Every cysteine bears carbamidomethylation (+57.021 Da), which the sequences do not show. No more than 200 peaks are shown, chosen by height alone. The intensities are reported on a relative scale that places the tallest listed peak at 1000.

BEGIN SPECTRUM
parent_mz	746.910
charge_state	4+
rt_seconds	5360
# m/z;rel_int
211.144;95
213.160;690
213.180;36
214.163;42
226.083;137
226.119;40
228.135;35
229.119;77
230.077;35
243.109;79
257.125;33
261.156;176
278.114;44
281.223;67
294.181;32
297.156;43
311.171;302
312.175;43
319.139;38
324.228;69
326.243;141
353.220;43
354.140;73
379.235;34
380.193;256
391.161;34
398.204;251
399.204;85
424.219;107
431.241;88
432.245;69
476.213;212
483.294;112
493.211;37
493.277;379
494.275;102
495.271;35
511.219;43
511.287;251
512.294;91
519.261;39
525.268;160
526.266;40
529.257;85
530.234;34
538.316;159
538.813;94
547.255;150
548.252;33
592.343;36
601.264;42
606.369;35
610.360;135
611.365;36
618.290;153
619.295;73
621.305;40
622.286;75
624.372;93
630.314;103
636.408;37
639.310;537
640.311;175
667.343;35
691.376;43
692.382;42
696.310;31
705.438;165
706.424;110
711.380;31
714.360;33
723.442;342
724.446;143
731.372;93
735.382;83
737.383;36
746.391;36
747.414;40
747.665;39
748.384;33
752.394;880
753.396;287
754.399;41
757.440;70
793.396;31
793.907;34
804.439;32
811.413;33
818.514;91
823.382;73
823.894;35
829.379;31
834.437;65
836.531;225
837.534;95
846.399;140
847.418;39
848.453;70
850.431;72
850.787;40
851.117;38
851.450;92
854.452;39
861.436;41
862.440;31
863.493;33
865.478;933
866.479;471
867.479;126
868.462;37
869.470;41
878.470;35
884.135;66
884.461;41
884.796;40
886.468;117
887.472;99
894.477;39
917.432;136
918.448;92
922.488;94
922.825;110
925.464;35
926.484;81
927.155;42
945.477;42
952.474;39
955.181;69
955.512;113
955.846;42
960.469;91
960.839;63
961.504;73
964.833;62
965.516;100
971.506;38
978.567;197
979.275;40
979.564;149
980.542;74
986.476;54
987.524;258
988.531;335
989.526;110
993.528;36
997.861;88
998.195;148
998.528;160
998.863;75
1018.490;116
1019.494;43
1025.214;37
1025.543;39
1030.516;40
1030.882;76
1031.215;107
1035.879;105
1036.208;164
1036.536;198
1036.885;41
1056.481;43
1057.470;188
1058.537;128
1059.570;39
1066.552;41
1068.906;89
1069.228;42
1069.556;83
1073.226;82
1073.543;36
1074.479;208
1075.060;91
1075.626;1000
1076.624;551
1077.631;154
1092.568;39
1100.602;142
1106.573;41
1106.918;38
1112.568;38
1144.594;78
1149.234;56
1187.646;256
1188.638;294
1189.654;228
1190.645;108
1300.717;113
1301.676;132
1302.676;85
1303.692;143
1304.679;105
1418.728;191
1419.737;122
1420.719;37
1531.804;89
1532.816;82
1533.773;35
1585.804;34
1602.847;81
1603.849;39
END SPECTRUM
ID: VLIPVNSIPTYNAALDNNPLLLNTYNK
How sure: secure, 99%
PTMs: none; Molecular formula: C136H218N34O41; Explained intensity: 51%; Protein's organism: Homo sapiens; Neutral mass: 2983.611 Da; Order taken from the database: V1-L2, P4-N6, P9-Y11, N12-A13, N26-K27
Interpreted peaks:
ion	m/z
internal IP	211.144
b2+	213.160
b2+ 13C	214.163
internal LN	228.135
internal LD	229.119
internal DN	230.077
internal NAA	257.125
y2+	261.156
internal YN	278.114
internal PVN	311.171
internal PVN 13C	312.175
internal LIP	324.228
b3+	326.243
internal PVNS	398.204
internal PVNS 13C	399.204
y3+	424.219
internal PTYN	476.213
internal PVNSI	511.287
internal PVNSI 13C	512.294
y4+	525.268
y4+ 13C	526.266
y9++	538.316
y9++ 13C	538.813
internal PTYNA	547.255
internal PTYNAA	618.290
internal PTYNAA 13C	619.295
y5-H2O+	621.305
y5-NH3+	622.286
b6+	636.408
y5+	639.310
y5+ 13C	640.311
b7-H2O+	705.438
b7+	723.442
b7+ 13C	724.446
y6+	752.394
y6+ 13C	753.396
y6+ 13C2	754.399
b8-H2O+	818.514
b8+	836.531
b8+ 13C	837.534
y7-NH3+	848.453
y7+	865.478
y7+ 13C	866.479
y7+ 13C2	867.479
y16++	894.477
y8+	978.567
y8+ 13C	979.564
y19++	1075.060
y9+	1075.626
y9+ 13C	1076.624
y9+ 13C2	1077.631
y11+	1303.692
y12+	1418.728
y12+ 13C	1419.737
y13+	1531.804
y13+ 13C	1532.816
y14-NH3+	1585.804
y14+	1602.847
y14+ 13C	1603.849

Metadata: Taxonomy: Homo sapiens. Experimental condition: strain: U2OS; treatment: hydroxyurea; time: 24 h; extract: His10-SUMO-2 conjugate purification (denaturing). The proteins had been digested by trypsin. Fragmentation by HCD.